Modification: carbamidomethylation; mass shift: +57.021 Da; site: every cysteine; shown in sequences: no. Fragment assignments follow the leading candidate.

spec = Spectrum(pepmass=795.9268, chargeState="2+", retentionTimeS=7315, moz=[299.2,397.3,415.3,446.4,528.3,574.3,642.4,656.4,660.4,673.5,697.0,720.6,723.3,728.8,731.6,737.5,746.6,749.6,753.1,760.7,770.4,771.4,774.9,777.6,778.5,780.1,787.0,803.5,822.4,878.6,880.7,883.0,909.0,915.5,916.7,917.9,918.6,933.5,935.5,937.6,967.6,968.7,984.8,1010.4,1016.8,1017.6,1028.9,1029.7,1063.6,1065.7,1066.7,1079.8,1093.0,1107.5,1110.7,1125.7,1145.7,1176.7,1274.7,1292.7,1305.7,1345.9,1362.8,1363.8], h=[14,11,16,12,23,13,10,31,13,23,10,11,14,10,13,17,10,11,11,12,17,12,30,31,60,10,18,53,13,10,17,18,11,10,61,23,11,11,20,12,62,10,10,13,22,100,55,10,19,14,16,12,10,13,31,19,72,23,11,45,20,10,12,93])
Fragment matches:
m/z 415.3: y3 +EMK(+8)
m/z 528.3: y4 +L
m/z 656.4: y5 +Q
m/z 803.5: y6 +F
m/z 916.7: y7 +L
m/z 1017.6: y8 +T
m/z 1145.7: y9 +Q
m/z 1292.7: y10 +F
m/z 1363.8: y11 +A
m/z 746.6: y12++ +Q
m/z 299.2: b3 +VQA
m/z 446.4: b4 +F
m/z 574.3: b5 +Q
m/z 935.5: b8 +TLF
m/z 1063.6: b9 +Q
m/z 1176.7: b10 +L
m/z 1305.7: b11 +E
m/z 397.3: y3-H2O
m/z 1274.7: y10-H2O
m/z 770.4: b7-H2O
m/z 918.6: b8-NH3
m/z 787.0: p-H2O++
m/z 917.9: y7 iso1
Proposed peptide: VQAFQTLFQLEMK(+8), very high
Molecular formula: C67[13C]6H115N15[15N]2O20S | Mass error: +1.5 ppm | Share of listed intensity explained: 50% | Bonds covered: 11 of 12 | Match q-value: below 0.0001 | Protein match: Transcription antitermination protein NusB (nusB, A6QH69) | Position in protein: 8-20 | Measured neutral mass: 1589.839 Da | Residues the ladder does not order: M12-K13

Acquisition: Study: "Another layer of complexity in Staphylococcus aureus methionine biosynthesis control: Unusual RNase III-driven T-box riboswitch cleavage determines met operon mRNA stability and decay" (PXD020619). The sample was sourced from Staphylococcus aureus subsp. aureus str. Newman. The proteins were cleaved with trypsin. MS2 fragmentation method: CID. Fragments were measured at unit resolution, so match them within 0.5 m/z.